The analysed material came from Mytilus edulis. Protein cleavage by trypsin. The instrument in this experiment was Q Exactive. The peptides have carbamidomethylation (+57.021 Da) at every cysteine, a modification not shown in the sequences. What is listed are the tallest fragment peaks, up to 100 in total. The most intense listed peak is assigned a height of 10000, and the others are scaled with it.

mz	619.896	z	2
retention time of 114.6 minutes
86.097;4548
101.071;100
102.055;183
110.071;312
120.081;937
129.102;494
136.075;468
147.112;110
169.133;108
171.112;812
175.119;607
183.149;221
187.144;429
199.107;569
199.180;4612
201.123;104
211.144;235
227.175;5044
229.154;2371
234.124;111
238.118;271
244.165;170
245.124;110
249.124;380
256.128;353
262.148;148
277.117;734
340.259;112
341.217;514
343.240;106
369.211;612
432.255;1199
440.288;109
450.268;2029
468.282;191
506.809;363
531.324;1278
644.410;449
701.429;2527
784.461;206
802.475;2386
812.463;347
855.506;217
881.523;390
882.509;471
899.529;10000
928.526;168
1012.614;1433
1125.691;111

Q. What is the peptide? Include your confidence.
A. LLLPTGLVGLSR, near certain

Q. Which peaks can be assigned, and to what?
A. {"86.097": "imm(L/I)", "171.112": "internal GL", "175.119": "y1", "183.149": "internal LP-CO", "199.107": "internal PT", "199.180": "a2", "201.123": "internal LS", "211.144": "internal LP", "227.175": "b2", "238.118": "internal PTG-H2O", "245.124": "y2-NH3", "256.128": "internal PTG", "262.148": "y2", "340.259": "b3", "369.211": "internal LPTG", "432.255": "y4", "450.268": "y9++", "468.282": "internal PTGLV", "506.809": "y10++", "531.324": "y5", "644.410": "y6", "701.429": "y7", "784.461": "y8-H2O", "802.475": "y8", "881.523": "y9-H2O", "882.509": "y9-NH3", "899.529": "y9", "1012.614": "y10", "1125.691": "y11"}

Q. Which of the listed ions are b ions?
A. b2 and b3.